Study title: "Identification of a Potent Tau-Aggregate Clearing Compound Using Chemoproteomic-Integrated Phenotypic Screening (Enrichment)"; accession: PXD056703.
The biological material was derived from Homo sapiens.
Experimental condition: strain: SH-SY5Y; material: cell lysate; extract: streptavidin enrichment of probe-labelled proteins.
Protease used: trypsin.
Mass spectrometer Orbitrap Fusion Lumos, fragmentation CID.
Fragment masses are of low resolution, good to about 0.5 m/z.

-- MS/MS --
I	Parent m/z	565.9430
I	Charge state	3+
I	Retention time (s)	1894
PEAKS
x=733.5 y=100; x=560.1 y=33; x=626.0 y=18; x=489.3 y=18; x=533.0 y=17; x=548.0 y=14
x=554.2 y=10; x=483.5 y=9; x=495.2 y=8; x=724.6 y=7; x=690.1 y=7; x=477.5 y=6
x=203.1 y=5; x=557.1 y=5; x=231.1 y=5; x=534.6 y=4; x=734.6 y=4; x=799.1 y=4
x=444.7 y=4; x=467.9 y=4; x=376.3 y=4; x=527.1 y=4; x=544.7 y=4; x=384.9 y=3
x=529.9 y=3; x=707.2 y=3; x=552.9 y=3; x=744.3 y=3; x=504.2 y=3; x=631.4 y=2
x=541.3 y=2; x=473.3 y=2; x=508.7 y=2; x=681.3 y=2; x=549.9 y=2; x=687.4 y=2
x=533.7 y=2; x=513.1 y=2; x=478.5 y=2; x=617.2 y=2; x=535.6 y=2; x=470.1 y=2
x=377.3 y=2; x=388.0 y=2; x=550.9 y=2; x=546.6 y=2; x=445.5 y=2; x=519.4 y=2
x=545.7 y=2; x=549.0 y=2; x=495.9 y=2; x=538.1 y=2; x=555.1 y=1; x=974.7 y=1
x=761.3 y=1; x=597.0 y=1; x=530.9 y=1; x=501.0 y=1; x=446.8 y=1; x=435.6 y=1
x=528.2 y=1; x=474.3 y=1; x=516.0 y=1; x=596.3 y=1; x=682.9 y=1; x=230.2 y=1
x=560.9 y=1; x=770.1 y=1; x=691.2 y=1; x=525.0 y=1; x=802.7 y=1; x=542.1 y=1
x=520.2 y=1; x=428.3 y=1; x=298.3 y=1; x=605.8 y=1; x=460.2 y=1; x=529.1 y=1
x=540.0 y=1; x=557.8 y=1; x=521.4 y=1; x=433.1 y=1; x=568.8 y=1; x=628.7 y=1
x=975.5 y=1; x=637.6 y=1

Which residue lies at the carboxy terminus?
Lysine, symbol K.

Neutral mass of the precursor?
The calculation (m/z − 1.00728) × 3 returns 1694.807 Da.

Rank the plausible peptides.
#1 VMSQNFTNC[Carbamidomethyl]HTK[TMT6plex]	firm, 99%

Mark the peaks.
376.3 -> y1; 477.5 -> y2; 495.2 -> y6^2; 626.0 -> y8^2; 690.1 -> y9^2; 733.5 -> y10^2; 489.3 -> y10^3; 799.1 -> y11^2; 231.1 -> b2; 707.2 -> b6; 483.5 -> y10-18^3; 203.1 -> a2; 533.0 -> b9-18^2 or y11^3; 478.5 -> y2 13C